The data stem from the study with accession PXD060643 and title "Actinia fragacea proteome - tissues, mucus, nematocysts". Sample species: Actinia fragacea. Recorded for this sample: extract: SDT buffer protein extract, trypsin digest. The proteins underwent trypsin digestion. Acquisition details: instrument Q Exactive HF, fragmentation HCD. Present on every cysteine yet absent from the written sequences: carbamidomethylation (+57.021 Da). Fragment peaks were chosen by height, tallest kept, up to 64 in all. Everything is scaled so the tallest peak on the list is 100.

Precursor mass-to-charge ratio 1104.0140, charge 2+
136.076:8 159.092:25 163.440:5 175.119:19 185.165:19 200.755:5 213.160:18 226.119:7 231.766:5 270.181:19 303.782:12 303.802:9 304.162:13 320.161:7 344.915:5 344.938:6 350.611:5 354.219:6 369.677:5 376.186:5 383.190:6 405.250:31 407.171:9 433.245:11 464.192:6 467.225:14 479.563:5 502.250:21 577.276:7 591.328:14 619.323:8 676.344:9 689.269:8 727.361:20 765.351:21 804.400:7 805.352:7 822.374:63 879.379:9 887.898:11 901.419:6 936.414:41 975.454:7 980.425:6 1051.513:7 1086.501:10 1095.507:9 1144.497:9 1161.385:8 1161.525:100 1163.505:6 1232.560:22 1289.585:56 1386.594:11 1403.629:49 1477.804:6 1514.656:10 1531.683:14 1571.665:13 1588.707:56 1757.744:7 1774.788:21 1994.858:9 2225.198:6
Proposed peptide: LVGYWGQNGAGPANGPSNYER
Probability correct: 90%
Formula: C97H139N29O31; Precursor error: -2.6 ppm; Share of listed intensity explained: 81%; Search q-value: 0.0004; Neutral mass: 2206.013 Da; Order not fixed by the main ion series: L1-V2, G11-A13, P16-N18
Identified fragments: y1 (175.119), y2 (304.162), y3 (467.225), y6 (765.351), y7 (822.374), y8 (936.414), y11 (1161.525), y12 (1232.560), y13 (1289.585), y14 (1403.629), y15 (1531.683), y16 (1588.707), y17 (1774.788), y17++ (887.898), y19 (1994.858), b2 (213.160), b3 (270.181), b4 (433.245), b5 (619.323), b6 (676.344), b7 (804.400), y7-NH3 (805.352), y11-NH3 (1144.497), y14-NH3 (1386.594), y15-NH3 (1514.656), y16-NH3 (1571.665), y17-NH3 (1757.744), y17-NH3++ (879.379), b8-NH3 (901.419), b11-NH3 (1086.501), a2 (185.165), a4 (405.250), a5 (591.328), prec-NH3++ (1095.507), int(AGP) (226.119), int(VGY) (320.161), int(GYW) (407.171), int(GYWG) (464.192), imm(Y) (136.076), imm(W) (159.092)